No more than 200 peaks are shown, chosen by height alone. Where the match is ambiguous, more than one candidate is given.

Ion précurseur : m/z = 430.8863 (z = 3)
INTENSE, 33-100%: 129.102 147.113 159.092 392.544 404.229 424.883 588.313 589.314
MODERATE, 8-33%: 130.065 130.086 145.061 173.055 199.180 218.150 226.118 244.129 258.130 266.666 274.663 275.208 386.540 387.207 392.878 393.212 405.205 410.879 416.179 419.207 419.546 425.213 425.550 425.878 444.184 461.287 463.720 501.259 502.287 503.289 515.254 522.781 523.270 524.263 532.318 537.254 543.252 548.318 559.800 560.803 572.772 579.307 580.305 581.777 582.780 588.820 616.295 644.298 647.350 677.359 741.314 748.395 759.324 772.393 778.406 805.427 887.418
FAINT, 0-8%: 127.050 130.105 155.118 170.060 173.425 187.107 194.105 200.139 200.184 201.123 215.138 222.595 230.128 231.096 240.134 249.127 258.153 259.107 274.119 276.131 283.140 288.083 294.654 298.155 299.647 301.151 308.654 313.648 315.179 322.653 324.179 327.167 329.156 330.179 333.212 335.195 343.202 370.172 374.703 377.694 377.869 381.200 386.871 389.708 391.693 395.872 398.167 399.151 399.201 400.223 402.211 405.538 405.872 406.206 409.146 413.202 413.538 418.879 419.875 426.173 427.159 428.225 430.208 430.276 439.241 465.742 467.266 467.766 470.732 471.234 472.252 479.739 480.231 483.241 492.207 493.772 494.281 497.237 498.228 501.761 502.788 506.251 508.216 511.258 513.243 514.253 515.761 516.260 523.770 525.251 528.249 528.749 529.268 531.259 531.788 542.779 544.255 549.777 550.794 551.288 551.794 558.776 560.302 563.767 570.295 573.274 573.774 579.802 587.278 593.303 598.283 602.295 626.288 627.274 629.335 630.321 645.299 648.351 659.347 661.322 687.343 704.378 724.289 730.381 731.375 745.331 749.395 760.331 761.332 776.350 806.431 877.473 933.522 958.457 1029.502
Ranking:
1. N[Deamidated]GDRVTDKWAK (prob. 0.99)
Mods: deamidation on N1
Chemical formula: C55H87N17O19
Monoisotopic mass: 1289.6364 Da
Precursor error: +0.5 ppm
Matched intensity: 54%
Cleavages seen: 10 of 10
Measured neutral mass: 1289.637 Da
Residues the ladder does not order: none
Fragment matches: 129.102 y1-H2O; 392.544 y10+++; 588.313 y10++; 404.229 y3; 147.113 y1; 424.883 precursor-H2O+++; 159.092 immonium W; 130.086 y1-NH3; 759.324 b7; 515.254 a5; 559.800 y9++; 644.298 b6; 647.350 y5; 218.150 y2; 444.184 b4; 145.061 a2; 532.318 y4; 588.820 y10++ isotope; 543.252 b5; 572.772 b10++; 425.213 precursor-H2O+++ isotope; 502.287 y8++; 392.878 y10+++ isotope; 173.055 b2; 579.307 y10-H2O++; 244.129 internal DK; 748.395 y6; 387.207 y3-NH3; 266.666 y4++; 887.418 b8; 537.254 b9++; 741.314 b7-H2O; 258.153 y4-NH3++; 329.156 internal GDR; 528.249 b9-H2O++; 426.173 b4-H2O; 550.794 y9-H2O++; 551.288 y9-NH3++; 551.794 y9-NH3++ isotope; 760.331 b7 isotope; 374.703 y6++; 288.083 b3; 626.288 b6-H2O; 560.302 y9++ isotope; 315.179 internal KW; 627.274 b6-NH3; 222.595 b4++; 563.767 b10-H2O++; 630.321 y5-NH3; 200.139 y2-H2O; 472.252 internal DRVT; 645.299 b6 isotope; 335.195 y8+++; 428.225 internal GDRV; 629.335 y5-H2O; 194.105 y3-NH3++; 322.653 b6++; 502.788 y8++ isotope; 516.260 a5 isotope; 531.259 internal TDKW; 313.648 b6-H2O++; 201.123 y2-NH3; 324.179 y5++; 430.208 internal DKW; 528.749 b9-H2O++ isotope; 730.381 y6-H2O; 130.105 y1-H2O isotope; 749.395 y6 isotope; 648.351 y5 isotope; 573.274 b10++ isotope; 544.255 b5 isotope; 493.772 y8-NH3++; 427.159 b4-NH3; 761.332 b7 2nd isotope; 731.375 y6-NH3

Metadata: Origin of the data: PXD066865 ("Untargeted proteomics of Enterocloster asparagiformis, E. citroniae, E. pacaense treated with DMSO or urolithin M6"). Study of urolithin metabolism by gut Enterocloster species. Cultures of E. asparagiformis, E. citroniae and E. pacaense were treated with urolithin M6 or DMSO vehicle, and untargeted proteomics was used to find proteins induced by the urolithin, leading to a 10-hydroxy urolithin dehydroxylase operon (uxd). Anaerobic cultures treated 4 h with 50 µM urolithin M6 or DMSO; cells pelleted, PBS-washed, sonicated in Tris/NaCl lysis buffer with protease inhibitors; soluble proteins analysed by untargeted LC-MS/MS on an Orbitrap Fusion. Sample conditions: material: cell lysate; treatment: vehicle (DMSO); time: 4 h. The protease here was trypsin. For these measurements the instrument was Orbitrap Fusion.